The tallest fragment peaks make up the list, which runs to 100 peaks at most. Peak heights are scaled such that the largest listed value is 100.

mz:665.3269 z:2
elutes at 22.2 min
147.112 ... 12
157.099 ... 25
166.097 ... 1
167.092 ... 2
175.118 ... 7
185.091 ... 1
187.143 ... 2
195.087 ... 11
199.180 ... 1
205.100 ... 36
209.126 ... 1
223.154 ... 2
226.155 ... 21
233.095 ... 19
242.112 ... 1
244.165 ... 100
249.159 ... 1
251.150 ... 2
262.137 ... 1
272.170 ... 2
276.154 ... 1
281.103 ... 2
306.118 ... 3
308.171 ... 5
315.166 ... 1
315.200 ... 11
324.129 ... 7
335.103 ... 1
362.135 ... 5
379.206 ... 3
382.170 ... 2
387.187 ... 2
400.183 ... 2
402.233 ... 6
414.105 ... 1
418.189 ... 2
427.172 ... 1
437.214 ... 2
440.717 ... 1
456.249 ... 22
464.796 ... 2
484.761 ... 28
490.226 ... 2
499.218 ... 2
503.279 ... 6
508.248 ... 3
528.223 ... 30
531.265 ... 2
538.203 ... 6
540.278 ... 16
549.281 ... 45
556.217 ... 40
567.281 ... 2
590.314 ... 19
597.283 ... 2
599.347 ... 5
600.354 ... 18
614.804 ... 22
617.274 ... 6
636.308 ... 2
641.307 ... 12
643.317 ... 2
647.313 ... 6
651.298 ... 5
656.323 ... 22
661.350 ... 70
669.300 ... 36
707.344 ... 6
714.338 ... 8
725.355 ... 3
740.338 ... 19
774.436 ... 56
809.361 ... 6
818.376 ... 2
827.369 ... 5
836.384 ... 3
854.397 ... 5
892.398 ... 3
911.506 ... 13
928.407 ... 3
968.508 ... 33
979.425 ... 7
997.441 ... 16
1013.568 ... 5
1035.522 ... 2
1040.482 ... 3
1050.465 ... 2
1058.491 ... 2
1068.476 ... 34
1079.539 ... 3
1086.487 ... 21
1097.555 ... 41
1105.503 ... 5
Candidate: TMEGHIASTSAPK, secure, 99%
Formula: C55H92N16O20S; Theoretical neutral mass: 1328.6395 Da; Mass error: -0.2 ppm; Bonds covered: 12 of 12; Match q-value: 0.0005; Order taken from the database: none
Peaks accounted for: y1 147.11; y2 244.17; y3 315.20; y4 402.23; y5 503.28; y6 590.31; y7 661.35; y8 774.44; y9(2+) 456.25; y10 968.51; y10(2+) 484.76; y11 1097.56; y11(2+) 549.28; y12(2+) 614.80; b2 233.10; b3 362.14; b5 556.22; b6 669.30; b7 740.34; b8 827.37; b11 1086.49; y2-18 226.16; y8-17(2+) 379.21; y11-18 1079.54; y11-18(2+) 540.28; b5-18 538.20; b8-18 809.36; b10-18 997.44; b10-18(2+) 499.22; b11-18 1068.48; a2 205.10; a5 528.22; a6 641.31; a11 1058.49; p-18(2+) 656.32; internal GH-28 167.09; internal GH 195.09; internal HI-28 223.15; internal HI 251.15; internal EGH-18 306.12; internal GHI 308.17; internal EGH 324.13; internal EGHI 437.21

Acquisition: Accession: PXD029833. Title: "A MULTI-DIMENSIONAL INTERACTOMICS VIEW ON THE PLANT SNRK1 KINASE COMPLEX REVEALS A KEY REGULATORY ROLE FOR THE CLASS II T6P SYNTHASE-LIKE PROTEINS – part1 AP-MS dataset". The sample comes from Arabidopsis thaliana. The enzyme used for digestion was trypsin.